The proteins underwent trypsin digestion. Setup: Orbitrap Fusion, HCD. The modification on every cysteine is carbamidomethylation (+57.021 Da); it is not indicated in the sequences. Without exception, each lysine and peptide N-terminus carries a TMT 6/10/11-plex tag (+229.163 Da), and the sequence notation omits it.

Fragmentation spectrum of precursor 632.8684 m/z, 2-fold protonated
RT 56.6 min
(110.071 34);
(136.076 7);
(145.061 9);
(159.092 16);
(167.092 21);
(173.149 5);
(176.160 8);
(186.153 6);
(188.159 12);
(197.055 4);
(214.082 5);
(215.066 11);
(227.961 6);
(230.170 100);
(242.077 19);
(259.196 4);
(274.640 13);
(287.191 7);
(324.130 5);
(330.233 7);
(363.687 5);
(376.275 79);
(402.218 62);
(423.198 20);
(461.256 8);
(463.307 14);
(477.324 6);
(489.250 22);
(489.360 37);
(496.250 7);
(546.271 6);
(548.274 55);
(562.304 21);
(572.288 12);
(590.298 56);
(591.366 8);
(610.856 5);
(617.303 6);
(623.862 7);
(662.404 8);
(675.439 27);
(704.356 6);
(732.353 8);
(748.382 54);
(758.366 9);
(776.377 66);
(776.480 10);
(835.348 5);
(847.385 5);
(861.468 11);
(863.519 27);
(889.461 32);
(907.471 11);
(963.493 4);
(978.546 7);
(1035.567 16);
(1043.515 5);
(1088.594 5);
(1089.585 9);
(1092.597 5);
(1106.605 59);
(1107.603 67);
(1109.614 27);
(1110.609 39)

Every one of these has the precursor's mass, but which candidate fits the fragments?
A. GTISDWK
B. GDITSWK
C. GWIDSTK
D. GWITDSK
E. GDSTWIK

Choice E (GDSTWIK). b and y ions matched: 4 for A, 6 for B, 5 for C, 5 for D and 12 for E.

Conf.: secure, 99%
Labelled peaks:
376.28	y1
489.36	y2
675.44	y3
776.48	y4
863.52	y5
978.55	y6
287.19	b1
402.22	b2
489.25	b3
590.30	b4
776.38	b5
889.46	b6
572.29	b4-H2O
758.37	b5-H2O
259.20	a1
461.26	a3
562.30	a4
748.38	a5
861.47	a6
623.86	p-H2O++
159.09	imm(W)
230.17	whole tag